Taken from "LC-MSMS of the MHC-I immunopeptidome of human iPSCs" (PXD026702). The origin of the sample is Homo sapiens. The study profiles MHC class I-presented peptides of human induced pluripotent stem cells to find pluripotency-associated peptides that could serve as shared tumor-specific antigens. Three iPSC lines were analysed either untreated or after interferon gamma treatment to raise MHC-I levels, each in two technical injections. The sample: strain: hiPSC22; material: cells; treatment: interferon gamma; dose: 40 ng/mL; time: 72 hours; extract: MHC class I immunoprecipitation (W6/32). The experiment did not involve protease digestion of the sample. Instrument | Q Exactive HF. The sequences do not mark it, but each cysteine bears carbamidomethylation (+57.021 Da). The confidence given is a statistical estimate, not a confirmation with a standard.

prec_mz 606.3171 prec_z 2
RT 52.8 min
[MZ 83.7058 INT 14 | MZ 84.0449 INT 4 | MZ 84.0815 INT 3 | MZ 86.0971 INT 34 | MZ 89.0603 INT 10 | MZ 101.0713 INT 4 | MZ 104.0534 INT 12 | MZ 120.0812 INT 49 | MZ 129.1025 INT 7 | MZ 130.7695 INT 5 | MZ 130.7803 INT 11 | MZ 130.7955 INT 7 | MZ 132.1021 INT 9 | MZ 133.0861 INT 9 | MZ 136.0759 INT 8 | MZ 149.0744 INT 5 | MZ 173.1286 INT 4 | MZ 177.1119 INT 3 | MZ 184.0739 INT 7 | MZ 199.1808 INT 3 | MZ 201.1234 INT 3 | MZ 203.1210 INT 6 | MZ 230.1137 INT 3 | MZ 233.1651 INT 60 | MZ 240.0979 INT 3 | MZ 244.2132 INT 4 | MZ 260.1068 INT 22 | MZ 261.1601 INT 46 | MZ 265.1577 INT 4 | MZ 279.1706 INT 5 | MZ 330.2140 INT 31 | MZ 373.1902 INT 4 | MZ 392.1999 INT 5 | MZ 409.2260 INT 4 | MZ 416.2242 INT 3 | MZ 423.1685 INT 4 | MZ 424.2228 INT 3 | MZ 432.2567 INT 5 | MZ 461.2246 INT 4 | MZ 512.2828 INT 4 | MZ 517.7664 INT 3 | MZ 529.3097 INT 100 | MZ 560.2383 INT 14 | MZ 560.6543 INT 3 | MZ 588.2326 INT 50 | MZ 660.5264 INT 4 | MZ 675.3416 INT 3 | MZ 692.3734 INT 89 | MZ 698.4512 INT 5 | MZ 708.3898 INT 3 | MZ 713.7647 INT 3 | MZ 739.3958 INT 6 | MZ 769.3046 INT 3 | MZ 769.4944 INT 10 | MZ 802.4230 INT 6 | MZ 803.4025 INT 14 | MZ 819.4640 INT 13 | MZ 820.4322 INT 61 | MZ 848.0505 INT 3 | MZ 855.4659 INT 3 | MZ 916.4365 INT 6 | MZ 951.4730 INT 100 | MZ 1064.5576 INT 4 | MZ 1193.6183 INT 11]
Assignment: FLMQYPGRSL [very high, 99%]
Elemental formula: C56H86N14O14S | Calculated monoisotopic mass: 1210.6169 Da | Mass error: +2.3 ppm | Protein match: ATP-dependent RNA helicase DDX24 (DDX24, Q9GZR7) | Residues: 582-591 | Protein's organism: Homo sapiens | Observed mass: 1210.620 Da | Order taken from the database: G7-S9
Fragment ions:
mz,ion
132.1021,y1 +L
432.2567,y4 +GRS
529.3097,y5 +P
265.1577,y5^2+
692.3734,y6 +Y
820.4322,y7 +Q
951.4730,y8 +M
1064.5576,y9 +L
261.1601,b2 +FL
392.1999,b3 +M
201.1234,y2-H2O
512.2828,y5-NH3
675.3416,y6-NH3
802.4230,y7-H2O
803.4025,y7-NH3
233.1651,a2
260.1068,MQ internal
373.1902,LMQ internal
423.1685,MQY internal
84.0449,immonium Q-NH3
86.0971,immonium L/I
101.0713,immonium Q
104.0534,immonium M
120.0812,immonium F
136.0759,immonium Y